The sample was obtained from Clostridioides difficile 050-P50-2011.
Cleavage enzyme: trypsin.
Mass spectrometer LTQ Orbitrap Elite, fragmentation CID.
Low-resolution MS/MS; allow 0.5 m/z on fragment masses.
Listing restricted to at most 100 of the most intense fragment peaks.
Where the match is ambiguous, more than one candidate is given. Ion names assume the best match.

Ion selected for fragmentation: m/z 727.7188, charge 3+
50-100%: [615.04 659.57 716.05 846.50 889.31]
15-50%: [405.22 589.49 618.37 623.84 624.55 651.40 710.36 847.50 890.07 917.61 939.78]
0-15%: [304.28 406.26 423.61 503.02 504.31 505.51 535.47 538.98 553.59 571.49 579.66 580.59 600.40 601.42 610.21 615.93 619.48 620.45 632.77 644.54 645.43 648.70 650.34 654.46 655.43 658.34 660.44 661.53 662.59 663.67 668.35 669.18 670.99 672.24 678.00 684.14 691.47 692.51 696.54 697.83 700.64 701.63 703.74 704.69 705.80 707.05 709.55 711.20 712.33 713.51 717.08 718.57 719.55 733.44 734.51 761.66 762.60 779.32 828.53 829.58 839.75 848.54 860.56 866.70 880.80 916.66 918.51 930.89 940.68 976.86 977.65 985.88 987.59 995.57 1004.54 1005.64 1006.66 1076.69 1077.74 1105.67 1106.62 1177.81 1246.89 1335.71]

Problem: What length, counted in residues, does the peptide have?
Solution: It contains 20 residues.

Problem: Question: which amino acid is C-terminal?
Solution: Arginine, i.e. R.

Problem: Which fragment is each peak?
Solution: 659.57 = b13-H2O^2 | 889.31 = b17^2 | 716.05 = b14-H2O^2 | 846.50 = y7 | 618.37 = y5 | 710.36 = y13^2 | 405.22 = y3 | 939.78 = b18^2 | 589.49 = b11^2 | 623.84 = b12-H2O^2 | 847.50 = y7+i | 917.61 = y8 | 538.98 = b10^2 | 1004.54 = y9 | 504.31 = y4 | 1076.69 = b10 | 503.02 = y9^2 | 761.66 = b7 | 580.59 = b11-H2O^2 or y11-NH3^2 | 985.88 = y18^2 | 553.59 = y10^2 | 619.48 = y5+i | 304.28 = y2 | 535.47 = b5 | 1105.67 = y10 | 733.44 = y6 | 1335.71 = b13 | 1177.81 = b11 | 918.51 = y8+i | 762.60 = b7+i | 1077.74 = b10+i | 600.40 = y5-H2O | 406.26 = y3+i | 1106.62 = y10+i

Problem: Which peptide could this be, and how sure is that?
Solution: NPPIIILDEATSALDNVTER (confidence 0.99)

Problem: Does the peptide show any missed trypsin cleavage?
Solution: Missed cleavages: none.

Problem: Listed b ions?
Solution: b5, b7, b10, b11, b13, b17 and b18.

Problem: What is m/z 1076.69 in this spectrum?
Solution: The m/z 1076.69 peak is b10, meaning the first 10 residues (NPPIIILDEA), charge 1+.